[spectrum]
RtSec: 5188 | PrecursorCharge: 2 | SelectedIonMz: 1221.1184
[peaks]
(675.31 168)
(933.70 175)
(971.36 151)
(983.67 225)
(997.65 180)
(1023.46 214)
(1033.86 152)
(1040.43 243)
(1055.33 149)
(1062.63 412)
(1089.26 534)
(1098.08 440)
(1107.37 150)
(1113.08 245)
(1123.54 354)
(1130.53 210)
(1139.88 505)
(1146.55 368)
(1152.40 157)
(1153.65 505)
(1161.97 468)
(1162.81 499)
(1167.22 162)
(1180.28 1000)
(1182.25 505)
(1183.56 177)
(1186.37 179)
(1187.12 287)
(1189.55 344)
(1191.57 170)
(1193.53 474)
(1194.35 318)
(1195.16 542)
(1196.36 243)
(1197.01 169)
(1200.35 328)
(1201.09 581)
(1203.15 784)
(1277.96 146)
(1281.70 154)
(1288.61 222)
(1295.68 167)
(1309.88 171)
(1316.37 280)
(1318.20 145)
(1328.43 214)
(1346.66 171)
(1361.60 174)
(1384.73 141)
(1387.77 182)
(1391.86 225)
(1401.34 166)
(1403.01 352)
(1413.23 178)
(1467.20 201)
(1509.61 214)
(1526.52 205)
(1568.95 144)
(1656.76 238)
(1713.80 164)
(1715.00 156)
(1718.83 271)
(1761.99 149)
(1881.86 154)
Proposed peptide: LANDGSGIGAALLAAAHSQYLEAEV
Probability: 0.90
Next best: none found
Modified residues: none; Formula: C106H169N29O37; Theoretical neutral mass: 2440.2234 Da; Precursor mass error: -0.5 ppm; Explained intensity: 23%; Bond coverage: 10 of 24; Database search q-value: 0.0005; Measured neutral mass: 2440.222 Da; Residues the ladder does not order: L1-I8, A10-L12, A16-Q19, L21-E22
Peaks accounted for:
m/z 1146.55: y(10)
m/z 1288.61: y(12)
m/z 1656.76: y(16)
m/z 1713.80: y(17)
m/z 1040.43: b(12)
m/z 1153.65: b(13)
m/z 1295.68: b(15)
m/z 1718.83: b(19)
m/z 1881.86: b(20)
m/z 1062.63: b(22)(2+)
m/z 1098.08: b(23)(2+)
m/z 1162.81: b(24)(2+)
m/z 1384.73: y(13)-NH3
m/z 1023.46: b(12)-NH3

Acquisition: The proteins had been digested by trypsin. Note that fragmentation was by CID. The fragment scans are low resolution (about ±0.5 m/z).